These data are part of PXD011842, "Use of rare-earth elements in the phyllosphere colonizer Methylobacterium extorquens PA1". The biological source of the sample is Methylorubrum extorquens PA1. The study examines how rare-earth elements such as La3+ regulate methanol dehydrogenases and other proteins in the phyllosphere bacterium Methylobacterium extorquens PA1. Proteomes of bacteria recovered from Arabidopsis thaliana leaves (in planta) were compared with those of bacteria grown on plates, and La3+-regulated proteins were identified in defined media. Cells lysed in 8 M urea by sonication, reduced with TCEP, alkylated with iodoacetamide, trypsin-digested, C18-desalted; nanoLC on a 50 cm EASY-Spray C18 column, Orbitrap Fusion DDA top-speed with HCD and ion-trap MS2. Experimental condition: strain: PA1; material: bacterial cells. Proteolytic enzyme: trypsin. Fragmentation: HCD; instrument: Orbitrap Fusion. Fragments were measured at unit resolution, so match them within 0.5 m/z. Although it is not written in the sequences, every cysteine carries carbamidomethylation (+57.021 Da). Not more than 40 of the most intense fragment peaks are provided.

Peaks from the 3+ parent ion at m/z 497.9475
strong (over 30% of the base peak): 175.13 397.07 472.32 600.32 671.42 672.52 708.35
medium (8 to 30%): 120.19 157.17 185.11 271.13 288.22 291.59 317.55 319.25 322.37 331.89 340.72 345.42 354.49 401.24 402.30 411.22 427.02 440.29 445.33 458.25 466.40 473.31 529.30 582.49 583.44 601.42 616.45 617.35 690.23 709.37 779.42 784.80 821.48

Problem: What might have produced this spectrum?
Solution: SDHSPLALAQALIR 99%

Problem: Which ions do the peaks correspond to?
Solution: 175.13 (y1); 185.11 (b2-H2O); 271.13 (y2-NH3); 288.22 (y2); 319.25 (b6++); 401.24 (y3); 411.22 (b8++); 427.02 (b4); 472.32 (y4); 473.31 (y4 isotope); 600.32 (y5); 601.42 (y5 isotope); 671.42 (y6); 672.52 (y6 isotope); 708.35 (b7); 709.37 (b7 isotope); 821.48 (b8)

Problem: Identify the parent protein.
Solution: Succinyl-diaminopimelate desuccinylase (dapE, A9W376), residues 2 to 15.

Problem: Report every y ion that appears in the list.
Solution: y1, y2, y3, y4, y5 and y6.